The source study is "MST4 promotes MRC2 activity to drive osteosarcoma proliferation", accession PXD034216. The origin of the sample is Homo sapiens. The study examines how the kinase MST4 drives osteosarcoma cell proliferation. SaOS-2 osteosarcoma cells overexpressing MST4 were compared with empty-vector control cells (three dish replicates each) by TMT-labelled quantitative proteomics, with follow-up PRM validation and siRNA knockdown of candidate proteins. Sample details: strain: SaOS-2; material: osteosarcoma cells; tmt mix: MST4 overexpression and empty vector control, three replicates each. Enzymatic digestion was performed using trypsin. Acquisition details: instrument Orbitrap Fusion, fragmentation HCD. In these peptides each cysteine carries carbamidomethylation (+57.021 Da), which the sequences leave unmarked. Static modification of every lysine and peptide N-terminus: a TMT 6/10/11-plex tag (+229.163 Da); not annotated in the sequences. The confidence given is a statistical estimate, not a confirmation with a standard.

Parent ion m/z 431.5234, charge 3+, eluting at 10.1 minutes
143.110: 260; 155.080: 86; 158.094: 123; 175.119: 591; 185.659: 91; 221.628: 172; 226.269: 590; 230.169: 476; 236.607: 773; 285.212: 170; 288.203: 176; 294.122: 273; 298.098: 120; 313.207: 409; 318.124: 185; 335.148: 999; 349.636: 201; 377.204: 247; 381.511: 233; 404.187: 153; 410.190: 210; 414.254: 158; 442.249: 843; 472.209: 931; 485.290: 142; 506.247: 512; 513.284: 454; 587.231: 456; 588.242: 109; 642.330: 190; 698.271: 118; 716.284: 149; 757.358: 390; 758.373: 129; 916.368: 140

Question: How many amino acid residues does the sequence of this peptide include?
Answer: Number of residues: 8.

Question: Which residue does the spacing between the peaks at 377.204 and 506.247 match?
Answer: The gap equals 129.043 and corresponds to glutamate (E), which has a residue mass of 129.043.

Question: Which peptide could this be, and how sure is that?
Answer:
1) M(ox)EAEDHCR (firm)

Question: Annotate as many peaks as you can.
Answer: {"y1-NH3": 158.094, "y1": 175.119, "cleaved tag": 230.169, "y3++": 236.607, "y4++": 294.122, "internal-HC": 298.098, "y2-NH3": 318.124, "y2": 335.148, "y5-H2O++": 349.636, "b1": 377.204, "precursor-CH4SO+++": 410.190, "b2-CH4SO": 442.249, "y3": 472.209, "b2": 506.247, "b3-CH4SO": 513.284, "y4": 587.231, "b4-CH4SO": 642.330, "y5-H2O": 698.271, "y5": 716.284, "b5-CH4SO": 757.358, "y7": 916.368}

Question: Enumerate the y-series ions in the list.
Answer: y1, y2, y3, y4, y5 and y7.

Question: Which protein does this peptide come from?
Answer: Coiled-coil domain-containing protein 106 (CCDC106, Q9BWC9), residues 102 to 109.